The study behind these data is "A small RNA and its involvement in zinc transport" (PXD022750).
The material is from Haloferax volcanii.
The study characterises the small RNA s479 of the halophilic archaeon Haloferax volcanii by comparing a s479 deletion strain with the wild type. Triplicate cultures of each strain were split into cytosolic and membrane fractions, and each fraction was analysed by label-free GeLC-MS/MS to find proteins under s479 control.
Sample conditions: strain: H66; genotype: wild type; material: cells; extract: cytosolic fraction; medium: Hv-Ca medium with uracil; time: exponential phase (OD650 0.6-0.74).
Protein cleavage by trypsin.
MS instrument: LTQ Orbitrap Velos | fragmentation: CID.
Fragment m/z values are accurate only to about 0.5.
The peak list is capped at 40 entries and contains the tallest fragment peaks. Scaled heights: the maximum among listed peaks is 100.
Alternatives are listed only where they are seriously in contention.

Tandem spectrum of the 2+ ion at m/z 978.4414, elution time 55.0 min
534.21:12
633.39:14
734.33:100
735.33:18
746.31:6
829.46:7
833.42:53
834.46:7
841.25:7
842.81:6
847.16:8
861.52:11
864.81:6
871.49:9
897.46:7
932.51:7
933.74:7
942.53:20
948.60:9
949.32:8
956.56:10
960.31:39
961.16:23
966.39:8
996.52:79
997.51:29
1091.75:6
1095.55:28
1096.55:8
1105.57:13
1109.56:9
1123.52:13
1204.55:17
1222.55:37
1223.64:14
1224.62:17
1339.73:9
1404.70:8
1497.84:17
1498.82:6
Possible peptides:
#1 ITDEGTDEVYVTVDDER (99%)
Elemental formula: C81H126N20O36
Explained intensity: 85%
Bonds covered: 10 of 16
Neutral mass: 1954.868 Da
Order taken from the database: I1-T2, D3-E4, G5-T6, D14-R17
Peak labels:
534.21  y4
633.39  y5
734.33  y6
833.42  y7
996.52  y8
1095.55  y9
1224.62  y10
1339.73  y11
1497.84  y13
871.49  y15²⁺
861.52  b8
960.31  b9
1123.52  b10
1222.55  b11
942.53  b9-H2O
1105.57  b10-H2O
1204.55  b11-H2O
1404.70  b13-H2O
932.51  a9
735.33  y6 isotope
834.46  y7 isotope
961.16  b9 isotope
997.51  y8 isotope
1096.55  y9 isotope
1223.64  b11 isotope
1498.82  y13 isotope